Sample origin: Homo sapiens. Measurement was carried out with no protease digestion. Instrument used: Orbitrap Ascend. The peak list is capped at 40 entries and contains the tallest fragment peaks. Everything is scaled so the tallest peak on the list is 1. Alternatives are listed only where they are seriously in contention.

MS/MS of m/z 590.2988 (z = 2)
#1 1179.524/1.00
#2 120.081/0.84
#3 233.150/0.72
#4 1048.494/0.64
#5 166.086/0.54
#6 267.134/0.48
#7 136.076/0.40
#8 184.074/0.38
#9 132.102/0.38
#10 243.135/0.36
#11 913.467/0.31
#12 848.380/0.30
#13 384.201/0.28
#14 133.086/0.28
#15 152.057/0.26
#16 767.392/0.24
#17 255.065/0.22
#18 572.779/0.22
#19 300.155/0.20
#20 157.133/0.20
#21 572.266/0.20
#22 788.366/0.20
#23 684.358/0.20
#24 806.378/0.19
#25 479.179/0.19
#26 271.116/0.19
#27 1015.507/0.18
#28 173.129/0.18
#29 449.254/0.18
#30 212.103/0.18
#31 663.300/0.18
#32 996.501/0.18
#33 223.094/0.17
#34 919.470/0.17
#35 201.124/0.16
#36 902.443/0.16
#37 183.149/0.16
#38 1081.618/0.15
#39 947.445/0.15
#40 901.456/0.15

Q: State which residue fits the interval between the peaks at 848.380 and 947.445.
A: The residue matching the gap of 99.065 is valine (V), residue mass 99.068.

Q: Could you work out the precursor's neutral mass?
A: It is 1178.583 Da, since (m/z − 1.00728) × 2 gives that value.

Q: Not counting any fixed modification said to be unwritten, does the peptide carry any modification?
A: Nope.

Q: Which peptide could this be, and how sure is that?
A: ALDYEAGQVTL
ID confidence: high

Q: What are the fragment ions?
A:
132.102,y1
136.076,Y immonium
157.133,a2
233.150,y2
300.155,b3
479.179,int(DYEA)
663.300,b6
848.380,b8
947.445,b9
1048.494,b10

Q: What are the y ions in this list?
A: y1 and y2.

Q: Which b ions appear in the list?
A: b3, b6, b8, b9 and b10.

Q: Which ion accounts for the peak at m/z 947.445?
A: m/z 947.445 = b9; the first 9 residues (ALDYEAGQV), charge 1+.